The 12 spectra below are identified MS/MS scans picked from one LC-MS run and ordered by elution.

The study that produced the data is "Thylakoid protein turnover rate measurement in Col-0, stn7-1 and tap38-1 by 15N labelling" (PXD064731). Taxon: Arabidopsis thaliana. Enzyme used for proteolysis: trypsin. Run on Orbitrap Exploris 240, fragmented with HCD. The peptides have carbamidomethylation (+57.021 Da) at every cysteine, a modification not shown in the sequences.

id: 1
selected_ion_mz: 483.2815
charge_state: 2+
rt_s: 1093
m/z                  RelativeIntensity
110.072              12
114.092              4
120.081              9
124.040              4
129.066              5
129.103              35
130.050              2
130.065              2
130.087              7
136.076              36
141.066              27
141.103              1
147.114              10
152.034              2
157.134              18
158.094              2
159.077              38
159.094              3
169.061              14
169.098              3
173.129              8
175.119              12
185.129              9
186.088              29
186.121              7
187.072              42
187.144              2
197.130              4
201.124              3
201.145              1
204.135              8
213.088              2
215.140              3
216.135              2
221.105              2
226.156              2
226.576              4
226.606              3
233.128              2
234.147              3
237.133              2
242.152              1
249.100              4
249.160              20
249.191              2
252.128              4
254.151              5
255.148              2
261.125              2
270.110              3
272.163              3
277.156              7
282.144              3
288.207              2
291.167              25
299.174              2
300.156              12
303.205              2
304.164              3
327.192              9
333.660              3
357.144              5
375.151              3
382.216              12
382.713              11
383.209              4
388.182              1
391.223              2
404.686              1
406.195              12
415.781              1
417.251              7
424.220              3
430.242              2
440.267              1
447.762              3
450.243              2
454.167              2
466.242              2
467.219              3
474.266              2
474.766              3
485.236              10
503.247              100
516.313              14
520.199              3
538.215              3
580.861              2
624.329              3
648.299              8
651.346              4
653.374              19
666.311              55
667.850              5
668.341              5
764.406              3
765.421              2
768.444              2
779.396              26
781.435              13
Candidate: ALQHVLER
Assignment confidence: 99%
Precursor mass error: +3.1 ppm; Share of listed intensity explained: 18%; Taxon: Arabidopsis thaliana
Fragment ions: immonium H (110.072), a2 (157.134), y1-17 (158.094), y1 (175.119), b2 (185.129), y2 (304.164), y5^2 (327.192), y6-18^2 (382.216), y6-17^2 (382.713), y6^2 (391.223), y3 (417.251), y7^2 (447.762), b4 (450.243), precursor-17^2 (474.766), y4 (516.313), y5 (653.374), y6-17 (764.406), y6 (781.435)

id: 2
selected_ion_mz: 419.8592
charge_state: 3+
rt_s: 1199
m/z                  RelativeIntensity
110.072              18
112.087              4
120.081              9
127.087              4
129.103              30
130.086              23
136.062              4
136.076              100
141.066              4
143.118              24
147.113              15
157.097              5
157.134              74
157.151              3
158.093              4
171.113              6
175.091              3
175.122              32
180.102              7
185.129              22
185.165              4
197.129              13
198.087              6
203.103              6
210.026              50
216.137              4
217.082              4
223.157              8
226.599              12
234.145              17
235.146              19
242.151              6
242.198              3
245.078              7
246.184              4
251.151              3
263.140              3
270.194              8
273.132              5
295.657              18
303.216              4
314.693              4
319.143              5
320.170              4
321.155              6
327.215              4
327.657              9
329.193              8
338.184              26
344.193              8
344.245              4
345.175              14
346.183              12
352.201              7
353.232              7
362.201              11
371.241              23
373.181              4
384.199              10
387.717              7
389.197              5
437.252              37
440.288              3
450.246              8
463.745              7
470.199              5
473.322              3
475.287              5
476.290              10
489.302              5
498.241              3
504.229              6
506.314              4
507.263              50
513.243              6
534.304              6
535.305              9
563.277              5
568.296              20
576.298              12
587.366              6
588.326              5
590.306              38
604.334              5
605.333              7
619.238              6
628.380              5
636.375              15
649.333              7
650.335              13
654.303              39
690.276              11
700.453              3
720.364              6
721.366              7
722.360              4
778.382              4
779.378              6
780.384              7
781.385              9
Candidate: MKEDDAMVYR
Assignment confidence: 99%
Precursor mass error: +2.2 ppm; Share of listed intensity explained: 21%
Fragment ions: immonium R-17 (112.087), immonium Y (136.076), y1-17 (158.093), y1 (175.122), y5^2 (320.170), y2-17 (321.155), y2 (338.184), y3 (437.252), y4 (568.296), b5 (619.238), b6 (690.276)

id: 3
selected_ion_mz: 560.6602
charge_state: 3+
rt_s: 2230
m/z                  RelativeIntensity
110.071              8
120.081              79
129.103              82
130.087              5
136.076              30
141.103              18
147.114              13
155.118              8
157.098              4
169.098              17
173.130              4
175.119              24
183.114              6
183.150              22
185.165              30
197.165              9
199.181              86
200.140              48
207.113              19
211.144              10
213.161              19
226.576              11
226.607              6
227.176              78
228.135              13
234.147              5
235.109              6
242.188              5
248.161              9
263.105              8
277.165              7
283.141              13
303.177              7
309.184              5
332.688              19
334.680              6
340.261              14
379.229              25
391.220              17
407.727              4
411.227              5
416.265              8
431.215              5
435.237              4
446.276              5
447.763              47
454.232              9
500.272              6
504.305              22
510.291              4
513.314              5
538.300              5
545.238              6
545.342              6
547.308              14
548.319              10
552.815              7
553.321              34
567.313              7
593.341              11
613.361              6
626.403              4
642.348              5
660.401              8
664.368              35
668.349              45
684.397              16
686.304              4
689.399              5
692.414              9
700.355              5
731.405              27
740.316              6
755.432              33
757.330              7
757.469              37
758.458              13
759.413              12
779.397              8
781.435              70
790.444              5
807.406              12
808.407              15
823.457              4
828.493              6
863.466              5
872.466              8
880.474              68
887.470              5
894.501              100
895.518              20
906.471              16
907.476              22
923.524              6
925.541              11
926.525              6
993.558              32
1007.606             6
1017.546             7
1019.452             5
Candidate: KEEILAAPAPIVAETK
Assignment confidence: 90%
Precursor mass error: +4.9 ppm; Share of listed intensity explained: 14%; Taxon: Arabidopsis thaliana
Fragment ions: y1-18 (129.103), y1-17 (130.087), y1 (147.114), y2 (248.161), y7^2 (379.229), y4-17 (431.215), b4 (500.272), y5 (547.308), b5 (613.361), y6 (660.401), b6 (684.397), b7 (755.432), y8 (828.493), b9 (923.524), y9 (925.541)
Further peaks fit a co-eluting peptide: LVVGSDLPYR [z=2] - y1 (175.119), b2 (213.161), y3 (435.237), y4 (548.319), y7 (807.406), y8 (906.471)

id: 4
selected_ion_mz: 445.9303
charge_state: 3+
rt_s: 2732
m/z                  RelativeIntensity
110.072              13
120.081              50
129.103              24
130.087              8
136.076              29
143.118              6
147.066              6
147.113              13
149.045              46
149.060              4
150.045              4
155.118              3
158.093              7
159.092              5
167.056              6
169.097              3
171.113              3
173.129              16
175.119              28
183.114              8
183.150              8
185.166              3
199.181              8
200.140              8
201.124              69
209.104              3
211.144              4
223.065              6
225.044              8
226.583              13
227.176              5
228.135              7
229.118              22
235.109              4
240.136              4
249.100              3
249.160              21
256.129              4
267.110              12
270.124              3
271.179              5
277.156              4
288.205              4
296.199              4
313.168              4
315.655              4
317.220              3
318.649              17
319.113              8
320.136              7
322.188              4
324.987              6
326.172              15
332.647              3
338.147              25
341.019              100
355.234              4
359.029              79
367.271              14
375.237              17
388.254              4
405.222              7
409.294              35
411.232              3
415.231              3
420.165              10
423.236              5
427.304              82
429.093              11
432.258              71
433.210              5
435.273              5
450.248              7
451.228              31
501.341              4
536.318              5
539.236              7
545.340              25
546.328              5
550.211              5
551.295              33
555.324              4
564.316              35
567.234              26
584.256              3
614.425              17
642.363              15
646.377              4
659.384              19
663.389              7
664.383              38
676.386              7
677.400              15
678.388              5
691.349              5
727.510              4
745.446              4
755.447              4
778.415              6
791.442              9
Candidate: EHAILLNLGSLR
Assignment confidence: 99%
Precursor mass error: +1.5 ppm; Share of listed intensity explained: 26%
Fragment ions: immonium H (110.072), y1-17 (158.093), y1 (175.119), b2-18 (249.100), b2 (267.110), y2-17 (271.179), y2 (288.205), b3-18 (320.136), internal HAI (322.188), b3 (338.147), y3 (375.237), y4-17 (415.231), a4 (423.236), y4 (432.258), internal HAIL (435.273), b4 (451.228), a5 (536.318), y5 (545.340), b5 (564.316), y6-17 (642.363), y6 (659.384), b6 (677.400), y7-17 (755.447), b7 (791.442)

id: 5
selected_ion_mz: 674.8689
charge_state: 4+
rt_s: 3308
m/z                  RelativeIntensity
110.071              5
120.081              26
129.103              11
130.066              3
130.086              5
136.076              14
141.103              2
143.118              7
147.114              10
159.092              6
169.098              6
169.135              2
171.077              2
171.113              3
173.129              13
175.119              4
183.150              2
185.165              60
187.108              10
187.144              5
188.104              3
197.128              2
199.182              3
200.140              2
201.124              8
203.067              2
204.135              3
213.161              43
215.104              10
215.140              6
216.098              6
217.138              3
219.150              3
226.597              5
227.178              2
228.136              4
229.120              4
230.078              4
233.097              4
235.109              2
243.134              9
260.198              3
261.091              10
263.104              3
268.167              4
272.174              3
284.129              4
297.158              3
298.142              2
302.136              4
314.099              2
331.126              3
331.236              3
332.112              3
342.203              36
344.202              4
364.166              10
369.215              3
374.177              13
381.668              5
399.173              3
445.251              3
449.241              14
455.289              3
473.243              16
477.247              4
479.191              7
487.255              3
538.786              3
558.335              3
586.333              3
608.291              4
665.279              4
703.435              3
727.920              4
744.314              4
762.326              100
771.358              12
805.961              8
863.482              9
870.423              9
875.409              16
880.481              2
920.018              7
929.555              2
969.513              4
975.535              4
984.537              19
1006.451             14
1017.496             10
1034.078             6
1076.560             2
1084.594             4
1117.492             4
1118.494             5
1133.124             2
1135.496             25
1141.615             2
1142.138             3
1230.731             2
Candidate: VDSLNTVEIDGVSHTSILKDEIALK
Assignment confidence: 99%
Precursor mass error: +6.9 ppm; Share of listed intensity explained: 17%
Fragment ions: immonium H (110.071), y1-18 (129.103), y1-17 (130.086), y1 (147.114), a2 (187.108), b2 (215.104), y2 (260.198), b3-18 (284.129), b3 (302.136), y3 (331.236), y13^2 (727.920), y15^2 (805.961), y16^2 (863.482), y17^2 (920.018), y8 (929.555), y18-18^2 (975.535), y18^2 (984.537), y19^2 (1034.078), y20^2 (1084.594), y21-17^2 (1133.124), y21^2 (1141.615), y11 (1230.731)
Further peaks fit a co-eluting peptide: DNTFVYMCGLK [z=2] - b2 (230.078), b3 (331.126), y4 (477.247), y5 (608.291), y6 (771.358), y7 (870.423), y8 (1017.496)

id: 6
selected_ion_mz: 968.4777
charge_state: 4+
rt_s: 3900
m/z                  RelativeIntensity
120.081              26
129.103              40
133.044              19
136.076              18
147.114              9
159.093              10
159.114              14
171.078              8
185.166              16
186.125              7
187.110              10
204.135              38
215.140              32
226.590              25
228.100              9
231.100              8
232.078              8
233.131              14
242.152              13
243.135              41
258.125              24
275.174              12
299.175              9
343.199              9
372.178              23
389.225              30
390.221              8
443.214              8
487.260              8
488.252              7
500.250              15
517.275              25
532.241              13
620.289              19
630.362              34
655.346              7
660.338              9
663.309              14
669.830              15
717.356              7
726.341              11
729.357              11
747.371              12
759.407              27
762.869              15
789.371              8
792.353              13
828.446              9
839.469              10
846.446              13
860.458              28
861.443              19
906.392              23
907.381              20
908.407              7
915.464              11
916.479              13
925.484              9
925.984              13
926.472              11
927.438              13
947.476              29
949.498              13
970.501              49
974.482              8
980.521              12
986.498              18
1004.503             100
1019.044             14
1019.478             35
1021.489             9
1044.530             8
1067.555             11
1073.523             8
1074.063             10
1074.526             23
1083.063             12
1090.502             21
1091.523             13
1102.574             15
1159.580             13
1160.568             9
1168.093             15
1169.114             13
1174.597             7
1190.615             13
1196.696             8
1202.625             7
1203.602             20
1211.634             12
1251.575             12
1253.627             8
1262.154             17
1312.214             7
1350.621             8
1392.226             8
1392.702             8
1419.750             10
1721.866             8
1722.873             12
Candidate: LEEAGYENIACVTSGLQSVKPGTFESVGSTELQNAGK
Assignment confidence: 99%
Precursor mass error: +4.8 ppm; Share of listed intensity explained: 54%; Taxon: Arabidopsis thaliana
Fragment ions: immonium F (120.081), y1-18 (129.103), immonium C(cam) (133.044), immonium Y (136.076), y1 (147.114), y2-18 (186.125), y2-17 (187.110), y2 (204.135), a2 (215.140), internal TE (231.100), internal AC (232.078), internal LQ (242.152), b2 (243.135), y3 (275.174), internal NIA (299.175), b3 (372.178), y4 (389.225), b4 (443.214), y5-17 (500.250), y5 (517.275), y6 (630.362), y13^2 (660.338), b6 (663.309), y7 (759.407), b7 (792.353), y8 (860.458), y17^2 (861.443), b8 (906.392), y18-18^2 (916.479), y18^2 (925.484), y18^2 isotope (925.984), y9 (947.476), y10-18 (986.498), y10 (1004.503), b9 (1019.478), y21-18^2 (1073.523), y21-17^2 (1074.063), b10 (1090.502), y12 (1190.615), y24-17^2 (1202.625), y17 (1721.866), y17 isotope (1722.873)

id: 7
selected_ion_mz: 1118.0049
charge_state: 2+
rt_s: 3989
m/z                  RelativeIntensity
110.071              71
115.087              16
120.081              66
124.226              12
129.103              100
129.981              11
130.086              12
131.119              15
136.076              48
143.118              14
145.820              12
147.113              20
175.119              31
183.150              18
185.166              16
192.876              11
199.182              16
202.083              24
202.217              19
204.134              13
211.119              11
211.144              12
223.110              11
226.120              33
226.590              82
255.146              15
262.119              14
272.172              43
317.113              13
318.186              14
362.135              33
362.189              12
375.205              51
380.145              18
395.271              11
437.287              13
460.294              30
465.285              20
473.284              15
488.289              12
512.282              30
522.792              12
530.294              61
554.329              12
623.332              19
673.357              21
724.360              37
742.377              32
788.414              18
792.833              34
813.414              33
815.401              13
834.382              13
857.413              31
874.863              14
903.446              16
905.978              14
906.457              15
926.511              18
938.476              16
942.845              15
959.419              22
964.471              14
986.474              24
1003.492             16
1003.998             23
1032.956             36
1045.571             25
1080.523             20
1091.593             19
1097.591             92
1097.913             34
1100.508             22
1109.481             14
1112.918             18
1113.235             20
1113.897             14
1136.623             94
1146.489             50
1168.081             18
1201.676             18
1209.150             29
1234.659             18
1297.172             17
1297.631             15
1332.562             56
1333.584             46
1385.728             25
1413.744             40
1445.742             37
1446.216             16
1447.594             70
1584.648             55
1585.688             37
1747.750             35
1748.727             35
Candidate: GLFGIYHDWCESFSTYPR
Assignment confidence: 99%
Precursor mass error: +2.7 ppm; Share of listed intensity explained: 33%
Fragment ions: immonium H (110.071), immonium F (120.081), immonium Y (136.076), a2 (143.118), y1 (175.119), y2-17 (255.146), y2 (272.172), b3 (318.186), b4 (375.205), a5 (460.294), b5 (488.289), b7 (788.414), y12^2 (792.833), y7 (857.413), b8 (903.446), y15^2 (959.419), y8 (986.474), y16^2 (1032.956), precursor-17^2 (1109.481), y9 (1146.489), y10 (1332.562), y11 (1447.594), y12 (1584.648), y13 (1747.750)

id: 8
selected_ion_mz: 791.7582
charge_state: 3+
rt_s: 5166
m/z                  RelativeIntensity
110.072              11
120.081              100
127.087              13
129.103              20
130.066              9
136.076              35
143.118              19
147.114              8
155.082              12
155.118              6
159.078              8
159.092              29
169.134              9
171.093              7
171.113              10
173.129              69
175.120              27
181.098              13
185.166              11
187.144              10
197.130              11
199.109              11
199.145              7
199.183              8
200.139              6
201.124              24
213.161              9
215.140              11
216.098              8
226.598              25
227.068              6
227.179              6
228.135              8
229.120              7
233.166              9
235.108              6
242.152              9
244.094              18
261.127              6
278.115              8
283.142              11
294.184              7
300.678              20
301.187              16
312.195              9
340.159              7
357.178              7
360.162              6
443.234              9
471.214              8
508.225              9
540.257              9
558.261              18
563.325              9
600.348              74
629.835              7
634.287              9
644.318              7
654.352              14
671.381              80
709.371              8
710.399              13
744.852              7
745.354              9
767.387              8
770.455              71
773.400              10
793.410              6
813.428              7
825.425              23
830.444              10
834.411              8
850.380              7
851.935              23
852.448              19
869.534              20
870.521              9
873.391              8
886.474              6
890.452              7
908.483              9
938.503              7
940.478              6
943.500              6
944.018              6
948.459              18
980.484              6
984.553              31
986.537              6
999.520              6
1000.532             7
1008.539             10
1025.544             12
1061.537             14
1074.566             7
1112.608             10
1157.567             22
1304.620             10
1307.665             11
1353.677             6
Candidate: SIPTIMDIYNLQDVVAPSQLR
Assignment confidence: 90%
Precursor mass error: +5.0 ppm; Share of listed intensity explained: 34%; Taxon: Arabidopsis thaliana
Fragment ions: immonium Y (136.076), a2 (173.129), y1 (175.120), b2 (201.124), internal IPT-18 (294.184), y5^2 (300.678), internal IPT (312.195), internal LQD (357.178), internal IMD (360.162), internal PTIM (443.234), internal PTIMD (558.261), y5 (600.348), y6 (671.381), y7 (770.455), y9 (984.553), y10 (1112.608)

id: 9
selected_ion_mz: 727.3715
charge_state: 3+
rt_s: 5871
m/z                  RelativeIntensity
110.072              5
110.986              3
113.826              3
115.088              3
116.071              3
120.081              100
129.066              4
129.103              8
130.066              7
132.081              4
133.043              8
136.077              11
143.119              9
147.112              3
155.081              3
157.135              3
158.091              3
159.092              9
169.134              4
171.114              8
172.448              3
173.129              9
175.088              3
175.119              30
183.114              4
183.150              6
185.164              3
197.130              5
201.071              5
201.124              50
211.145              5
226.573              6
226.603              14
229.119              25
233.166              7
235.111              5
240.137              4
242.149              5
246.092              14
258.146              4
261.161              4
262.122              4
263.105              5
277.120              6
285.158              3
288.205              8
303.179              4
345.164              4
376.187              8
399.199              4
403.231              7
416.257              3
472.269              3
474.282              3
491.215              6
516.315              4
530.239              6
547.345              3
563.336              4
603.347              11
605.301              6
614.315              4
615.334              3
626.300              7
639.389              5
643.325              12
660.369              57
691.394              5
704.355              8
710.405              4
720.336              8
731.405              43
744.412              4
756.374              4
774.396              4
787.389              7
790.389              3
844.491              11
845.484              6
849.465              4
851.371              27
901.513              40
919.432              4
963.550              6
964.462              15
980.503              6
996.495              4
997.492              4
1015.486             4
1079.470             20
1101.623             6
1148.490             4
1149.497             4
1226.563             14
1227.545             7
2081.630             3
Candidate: MNVGQIFECSLGLAGSLLDR
Assignment confidence: 99%
Precursor mass error: +7.4 ppm; Share of listed intensity explained: 60%
Fragment ions: immonium F (120.081), internal AG (129.066), immonium C(cam) (133.043), internal LG-28 (143.119), y1-17 (158.091), internal LG (171.114), internal SL-28 (173.129), y1 (175.119), internal SL-18 (183.114), internal SL (201.124), internal IF-28 (233.166), internal SLG-18 (240.137), internal QI (242.149), b2 (246.092), internal SLG (258.146), internal IF (261.161), internal FE (277.120), internal VGQ (285.158), b3 (345.164), internal NVGQ (399.199), y3 (403.231), y4 (516.315), b5 (530.239), y5 (603.347), a6 (615.334), b6-17 (626.300), b6 (643.325), y6 (660.369), y7 (731.405), b7 (790.389), y8 (844.491), y9 (901.513), b8 (919.432), b9 (1079.470), y11 (1101.623), b10-18 (1148.490), b10-18 isotope (1149.497)
Further peaks fit a co-eluting peptide: DLFDIM[+15.9949]DDWLR [z=2] - b2 (229.119), y2 (288.205), b3 (376.187), y3 (474.282), b4 (491.215), y6 (851.371), y7 (964.462)

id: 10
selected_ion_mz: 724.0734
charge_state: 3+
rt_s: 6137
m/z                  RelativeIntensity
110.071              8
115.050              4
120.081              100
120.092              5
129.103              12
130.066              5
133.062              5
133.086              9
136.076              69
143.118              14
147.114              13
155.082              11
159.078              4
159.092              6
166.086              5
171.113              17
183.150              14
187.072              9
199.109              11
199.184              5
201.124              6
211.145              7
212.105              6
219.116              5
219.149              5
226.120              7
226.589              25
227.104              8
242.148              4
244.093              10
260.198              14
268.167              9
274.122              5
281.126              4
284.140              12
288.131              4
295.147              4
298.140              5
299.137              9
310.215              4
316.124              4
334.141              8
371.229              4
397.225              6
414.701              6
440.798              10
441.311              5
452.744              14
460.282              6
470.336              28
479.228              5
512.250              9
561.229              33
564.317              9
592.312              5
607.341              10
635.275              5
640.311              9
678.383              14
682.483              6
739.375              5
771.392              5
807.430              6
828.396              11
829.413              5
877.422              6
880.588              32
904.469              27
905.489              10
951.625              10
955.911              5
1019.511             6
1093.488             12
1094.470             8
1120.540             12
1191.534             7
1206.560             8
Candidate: EGFFPWIDQVAPTLVPLLK
Assignment confidence: 99%
Precursor mass error: +5.0 ppm; Share of listed intensity explained: 35%
Fragment ions: immonium F (120.081), y1-18 (129.103), y1 (147.114), a2 (159.078), immonium W (159.092), b2 (187.072), y2 (260.198), internal VAP (268.167), internal LVP (310.215), b3 (334.141), internal PWI (397.225), y8^2 (440.798), y4 (470.336), internal PWID (512.250), internal PWIDQ (640.311), y6 (682.483), internal PWIDQV (739.375), b7 (877.422), y8 (880.588), y9 (951.625)

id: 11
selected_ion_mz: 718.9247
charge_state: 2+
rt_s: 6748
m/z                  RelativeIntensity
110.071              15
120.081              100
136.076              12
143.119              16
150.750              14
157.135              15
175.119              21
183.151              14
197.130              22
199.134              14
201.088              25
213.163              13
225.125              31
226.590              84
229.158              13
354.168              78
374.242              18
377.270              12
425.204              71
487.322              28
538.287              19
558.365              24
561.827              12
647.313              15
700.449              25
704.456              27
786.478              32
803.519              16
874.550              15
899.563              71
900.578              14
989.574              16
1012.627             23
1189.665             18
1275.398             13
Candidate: [-17.0265]-QIEAILDLALNLK
Assignment confidence: 99%
Precursor mass error: +4.3 ppm; Share of listed intensity explained: 44%
Fragment ions: a2 (197.130), internal EA (201.088), b2 (225.125), b3 (354.168), y3 (374.242), b4 (425.204), y4 (487.322), b5 (538.287), y5 (558.365), y7 (786.478), y8 (899.563)

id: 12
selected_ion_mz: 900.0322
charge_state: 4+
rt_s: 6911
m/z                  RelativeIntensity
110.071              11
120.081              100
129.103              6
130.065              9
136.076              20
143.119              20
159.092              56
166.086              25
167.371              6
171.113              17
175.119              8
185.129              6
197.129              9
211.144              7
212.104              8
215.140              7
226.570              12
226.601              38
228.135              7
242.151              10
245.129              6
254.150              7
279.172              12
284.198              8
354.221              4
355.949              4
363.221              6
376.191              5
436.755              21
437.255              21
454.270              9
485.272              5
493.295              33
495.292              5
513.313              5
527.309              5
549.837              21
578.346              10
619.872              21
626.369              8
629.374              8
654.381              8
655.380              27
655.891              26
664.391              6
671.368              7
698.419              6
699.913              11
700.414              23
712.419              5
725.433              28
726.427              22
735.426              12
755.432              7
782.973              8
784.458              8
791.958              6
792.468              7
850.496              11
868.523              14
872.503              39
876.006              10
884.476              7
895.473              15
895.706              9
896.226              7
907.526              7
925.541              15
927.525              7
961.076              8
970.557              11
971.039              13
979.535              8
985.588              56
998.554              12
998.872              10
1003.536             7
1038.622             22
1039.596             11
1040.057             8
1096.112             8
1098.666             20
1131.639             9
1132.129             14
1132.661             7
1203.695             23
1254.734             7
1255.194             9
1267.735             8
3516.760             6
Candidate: RPVATTVFLIGTAAALWLGIGATLPIDKSLTLGLF
Assignment confidence: 90%
Precursor mass error: +7.0 ppm; Share of listed intensity explained: 59%; Taxon: Arabidopsis thaliana
Fragment ions: immonium F (120.081), internal VA-28 (143.119), immonium W (159.092), y1 (166.086), internal VA (171.113), internal AL (185.129), internal PV (197.129), internal LP (211.144), internal TL (215.140), internal GIG (228.135), internal IGA (242.151), y2 (279.172), internal LIG (284.198), b7^2 (363.221), b8^2 (436.755), b8^2 isotope (437.255), b9^2 (493.295), b10^2 (549.837), b11^2 (578.346), b12-18^2 (619.872), b6 (626.369), internal PIDKSL (654.381), b13-18^2 (655.380), b13^2 (664.391), b14^2 (699.913), y13-18^2 (700.414), b7 (725.433), b15-18^2 (726.427), b15^2 (735.426), b16-18^2 (782.973), b16^2 (791.958), b8 (872.503), b17-18^2 (876.006), b9 (985.588), b10 (1098.666), b23-17^2 (1132.661), y11 (1203.695)